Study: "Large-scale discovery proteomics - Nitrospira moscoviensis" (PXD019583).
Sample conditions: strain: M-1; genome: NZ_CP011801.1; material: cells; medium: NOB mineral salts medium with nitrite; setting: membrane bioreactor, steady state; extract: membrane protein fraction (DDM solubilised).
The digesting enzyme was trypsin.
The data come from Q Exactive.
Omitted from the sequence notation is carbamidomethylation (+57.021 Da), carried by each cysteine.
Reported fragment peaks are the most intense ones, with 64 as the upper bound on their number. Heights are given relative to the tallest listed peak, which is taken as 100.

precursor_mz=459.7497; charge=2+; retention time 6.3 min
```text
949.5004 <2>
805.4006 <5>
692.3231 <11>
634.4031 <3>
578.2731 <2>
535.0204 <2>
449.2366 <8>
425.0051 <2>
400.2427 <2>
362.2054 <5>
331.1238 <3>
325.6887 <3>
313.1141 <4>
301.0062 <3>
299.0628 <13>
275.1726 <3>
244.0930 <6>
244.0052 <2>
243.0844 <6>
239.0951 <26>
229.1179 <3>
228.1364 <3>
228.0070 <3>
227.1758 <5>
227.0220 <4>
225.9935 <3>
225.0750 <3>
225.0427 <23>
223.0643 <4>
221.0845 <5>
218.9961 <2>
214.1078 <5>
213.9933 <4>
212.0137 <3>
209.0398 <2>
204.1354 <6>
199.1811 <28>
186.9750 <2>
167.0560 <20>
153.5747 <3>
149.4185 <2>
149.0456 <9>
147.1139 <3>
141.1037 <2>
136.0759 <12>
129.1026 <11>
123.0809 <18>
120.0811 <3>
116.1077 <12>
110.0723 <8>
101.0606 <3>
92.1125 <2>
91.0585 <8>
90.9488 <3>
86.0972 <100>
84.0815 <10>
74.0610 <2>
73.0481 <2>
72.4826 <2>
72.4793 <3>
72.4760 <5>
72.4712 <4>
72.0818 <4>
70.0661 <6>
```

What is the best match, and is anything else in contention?
ILNESSAGK - 99%

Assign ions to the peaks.
- K-NH3 immonium, 84.08
- L/I immonium, 86.10
- y1-H2O, 129.10
- y1, 147.11
- a2, 199.18
- y2, 204.14
- b2, 227.18
- y3, 275.17
- int(NES-H2O), 313.11
- int(NES), 331.12
- y4, 362.21
- y5, 449.24
- y6, 578.27
- y7, 692.32
- y8, 805.40

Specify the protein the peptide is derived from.
Putative Outer membrane chaperone Skp (Modular protein) (NITMOv2_3539, A0A0K2GG71), residues 99 to 107.

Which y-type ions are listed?
y1, y2, y3, y4, y5, y6, y7 and y8.